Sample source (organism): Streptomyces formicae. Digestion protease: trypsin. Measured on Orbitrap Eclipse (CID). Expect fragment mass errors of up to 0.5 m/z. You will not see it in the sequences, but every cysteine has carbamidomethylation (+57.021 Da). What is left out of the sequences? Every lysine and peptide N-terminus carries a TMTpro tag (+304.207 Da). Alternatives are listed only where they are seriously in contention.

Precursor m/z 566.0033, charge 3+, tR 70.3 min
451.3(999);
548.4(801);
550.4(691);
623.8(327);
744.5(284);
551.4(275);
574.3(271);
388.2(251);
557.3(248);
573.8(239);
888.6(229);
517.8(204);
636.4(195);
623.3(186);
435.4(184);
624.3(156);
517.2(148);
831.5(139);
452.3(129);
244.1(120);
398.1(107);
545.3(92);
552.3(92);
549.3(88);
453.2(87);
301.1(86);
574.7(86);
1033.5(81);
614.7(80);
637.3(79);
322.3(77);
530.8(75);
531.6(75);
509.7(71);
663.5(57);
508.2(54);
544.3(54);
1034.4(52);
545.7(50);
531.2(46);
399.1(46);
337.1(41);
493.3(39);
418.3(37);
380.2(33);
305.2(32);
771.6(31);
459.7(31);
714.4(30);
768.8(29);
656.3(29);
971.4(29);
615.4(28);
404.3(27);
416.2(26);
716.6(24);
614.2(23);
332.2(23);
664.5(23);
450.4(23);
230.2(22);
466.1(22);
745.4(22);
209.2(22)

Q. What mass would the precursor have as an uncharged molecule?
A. 1694.988 Da. Working: subtract the proton mass 1.00728 from the m/z, then multiply by 3.

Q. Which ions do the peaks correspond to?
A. 451.3 [y1 +K], 550.4 [y2 +V], 663.5 [y3 +I], 530.8 [y7^2+], 404.3 [b1 +V], 636.4 [b3 +TM], 1033.5 [b7], 517.8 [b7^2+], 574.3 [b8^2+ +I], 623.8 [b9^2+ +V], 831.5 [y5-NH3], 452.3 [y1 iso1], 551.4 [y2 iso1], 637.3 [b3 iso1], 664.5 [y3 iso1], 1034.4 [b7 iso1]

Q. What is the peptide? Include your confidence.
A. VTMPDGQIVK 99%

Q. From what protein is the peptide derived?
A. 2,3,4,5-tetrahydropyridine-2,6-dicarboxylate N-succinyltransferase (dapD, A0ABY3WSC8), residues 283 to 292.

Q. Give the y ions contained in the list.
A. y1, y2, y3 and y7.

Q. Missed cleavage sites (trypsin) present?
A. Count: 0.

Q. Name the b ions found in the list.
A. b1, b3, b7, b8 and b9.